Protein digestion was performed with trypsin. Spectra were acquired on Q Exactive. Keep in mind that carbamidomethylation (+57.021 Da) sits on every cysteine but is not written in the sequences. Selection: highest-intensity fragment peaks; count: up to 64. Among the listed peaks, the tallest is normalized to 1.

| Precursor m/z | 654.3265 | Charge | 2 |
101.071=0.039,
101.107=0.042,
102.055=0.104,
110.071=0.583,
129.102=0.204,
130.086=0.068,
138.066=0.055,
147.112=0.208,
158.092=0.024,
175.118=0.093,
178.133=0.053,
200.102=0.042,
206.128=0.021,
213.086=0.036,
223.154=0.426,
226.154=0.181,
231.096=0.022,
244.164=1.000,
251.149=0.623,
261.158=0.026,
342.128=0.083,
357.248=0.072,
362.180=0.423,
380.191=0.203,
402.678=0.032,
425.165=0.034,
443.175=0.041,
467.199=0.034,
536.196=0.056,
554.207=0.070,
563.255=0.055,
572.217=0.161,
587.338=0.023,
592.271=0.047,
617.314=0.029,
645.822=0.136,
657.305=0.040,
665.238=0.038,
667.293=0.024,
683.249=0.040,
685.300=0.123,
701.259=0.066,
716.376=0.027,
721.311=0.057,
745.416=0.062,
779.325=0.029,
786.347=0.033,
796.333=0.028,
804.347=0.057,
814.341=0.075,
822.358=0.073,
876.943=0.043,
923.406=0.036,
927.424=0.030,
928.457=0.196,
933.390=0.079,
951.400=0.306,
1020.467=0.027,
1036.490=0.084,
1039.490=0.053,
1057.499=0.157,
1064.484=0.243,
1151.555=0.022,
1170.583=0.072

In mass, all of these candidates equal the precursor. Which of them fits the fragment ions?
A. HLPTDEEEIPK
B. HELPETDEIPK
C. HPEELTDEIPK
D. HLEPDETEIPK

D = HLEPDETEIPK. How many b and y ions does each candidate match? 9 for A, 9 for B, 7 for C and 15 for D.

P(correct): 0.99
Labelled peaks: imm K 101.107, imm E 102.055, imm H 110.071, y1-18 129.102, y1-17 130.086, y1 147.112, int PD 213.086, a2 223.154, y2-18 226.154, int ET 231.096, y2 244.164, b2 251.149, int EPD 342.128, y3 357.248, b3-18 362.180, b3 380.191, b7-18^2 402.678, int PDET 443.175, b8-18^2 467.199, int PDETE 572.217, y5 587.338, b5 592.271, int PDETEI 685.300, y6 716.376, b6 721.311, b7-18 804.347, b7 822.358, a8 923.406, y8 928.457, b8-18 933.390, b8 951.400, a9 1036.490, y9-18 1039.490, y9 1057.499, b9 1064.484, y10 1170.583